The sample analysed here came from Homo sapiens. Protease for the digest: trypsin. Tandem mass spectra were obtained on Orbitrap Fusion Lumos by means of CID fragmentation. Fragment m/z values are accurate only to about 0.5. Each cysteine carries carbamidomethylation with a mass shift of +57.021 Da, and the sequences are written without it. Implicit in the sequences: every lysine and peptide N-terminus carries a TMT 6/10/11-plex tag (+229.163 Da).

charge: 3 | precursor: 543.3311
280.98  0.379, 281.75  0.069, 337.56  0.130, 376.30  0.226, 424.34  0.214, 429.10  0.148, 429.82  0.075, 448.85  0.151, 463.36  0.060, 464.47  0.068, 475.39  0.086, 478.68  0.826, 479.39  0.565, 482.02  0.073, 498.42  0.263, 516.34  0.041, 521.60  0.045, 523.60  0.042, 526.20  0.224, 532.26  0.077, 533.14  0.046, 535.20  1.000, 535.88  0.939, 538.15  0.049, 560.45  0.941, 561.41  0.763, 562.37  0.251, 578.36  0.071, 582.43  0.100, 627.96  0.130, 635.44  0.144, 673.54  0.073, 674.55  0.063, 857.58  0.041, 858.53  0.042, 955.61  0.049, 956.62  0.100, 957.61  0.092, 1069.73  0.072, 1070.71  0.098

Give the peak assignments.
ion	m/z
y(3)^2+	280.98
y(4)^2+	337.56
y(1)	376.30
b(6)^2+	429.10
y(2)	463.36
b(7)^2+	478.68
b(8)^2+	535.20
y(3)	560.45
y(9)^2+	578.36
y(10)^2+	635.44
y(4)	673.54
b(7)	955.61

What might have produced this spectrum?
ENVQGVVIPSK
Est. probability: 0.99

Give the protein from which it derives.
Protein phosphatase 1D (PPM1D, O15297), residues 459 to 469.

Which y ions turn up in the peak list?
y1, y2, y3, y4, y9 and y10.

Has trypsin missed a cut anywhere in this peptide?
There are none.